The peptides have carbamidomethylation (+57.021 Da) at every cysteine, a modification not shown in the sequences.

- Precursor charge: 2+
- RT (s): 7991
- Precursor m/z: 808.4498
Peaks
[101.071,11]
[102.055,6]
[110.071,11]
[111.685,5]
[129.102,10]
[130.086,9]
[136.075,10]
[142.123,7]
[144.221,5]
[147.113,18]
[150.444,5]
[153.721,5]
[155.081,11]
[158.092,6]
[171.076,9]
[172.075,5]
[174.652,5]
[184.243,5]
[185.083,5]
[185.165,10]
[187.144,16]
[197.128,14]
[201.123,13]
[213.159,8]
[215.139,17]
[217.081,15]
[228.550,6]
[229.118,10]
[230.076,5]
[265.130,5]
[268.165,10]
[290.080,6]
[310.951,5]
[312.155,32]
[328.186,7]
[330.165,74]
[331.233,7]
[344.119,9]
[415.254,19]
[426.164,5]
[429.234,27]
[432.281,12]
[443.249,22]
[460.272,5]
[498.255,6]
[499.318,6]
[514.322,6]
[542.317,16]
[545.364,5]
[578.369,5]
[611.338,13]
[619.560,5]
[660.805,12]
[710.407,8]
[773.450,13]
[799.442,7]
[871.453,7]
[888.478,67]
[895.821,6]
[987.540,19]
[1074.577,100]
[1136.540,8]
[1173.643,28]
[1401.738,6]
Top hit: TVEVLEPEVTKLMK
How sure: 90%
Modifications: none
Chemical formula: C72H126N16O23S
Calculated monoisotopic mass: 1614.8902 Da
Peak assignments: 1074.577 y9, 330.165 b3, 312.155 b3-H2O, 429.234 b4, 147.113 y1, 542.317 b5, 201.123 b2, 129.102 y1-H2O, 130.086 y1-NH3, 799.442 parent-H2O 2+, 328.186 int VEV, 102.055 E immonium, 514.322 a5

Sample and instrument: Proteins were subjected to digestion with trypsin. Instrument for these spectra: Q Exactive.